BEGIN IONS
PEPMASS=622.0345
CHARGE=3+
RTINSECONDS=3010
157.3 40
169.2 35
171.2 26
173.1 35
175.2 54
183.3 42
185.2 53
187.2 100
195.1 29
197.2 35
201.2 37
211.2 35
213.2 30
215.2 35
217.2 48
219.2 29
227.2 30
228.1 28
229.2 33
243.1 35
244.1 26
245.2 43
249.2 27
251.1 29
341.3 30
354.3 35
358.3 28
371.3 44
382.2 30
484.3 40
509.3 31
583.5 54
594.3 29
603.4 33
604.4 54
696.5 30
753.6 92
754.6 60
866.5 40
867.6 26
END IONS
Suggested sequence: TIAENDQLLIGLVIPVR
Confidence: high
Other contenders: none close
Modifications: none
Molecular formula: C84H146N22O25
Calculated mass: 1863.0829 Da
Mass error: -0.7 ppm
Explained intensity: 35%
Backbone bonds with an ion: 8 of 16
Protein's organism: Apis mellifera
Observed mass: 1863.082 Da
Annotation: 187.2 a(2); 753.6 y(7); 175.2 y(1); 583.5 y(5); 371.3 y(3); 866.5 y(8); 484.3 y(4); 197.2 b(2)-H2O; 215.2 b(2); 696.5 y(6); 867.6 y(8) iso1

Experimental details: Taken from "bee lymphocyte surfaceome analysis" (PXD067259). The sample analysed here came from Apis mellifera. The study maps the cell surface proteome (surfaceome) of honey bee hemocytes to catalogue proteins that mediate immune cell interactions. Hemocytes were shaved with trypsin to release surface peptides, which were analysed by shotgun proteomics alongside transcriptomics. The sample: material: hemocytes; extract: cell-surface tryptic shaving peptides. Digestion of the proteins employed trypsin. How were the spectra acquired? On Orbitrap Exploris 240, using HCD. Low-resolution MS/MS; allow 0.5 m/z on fragment masses.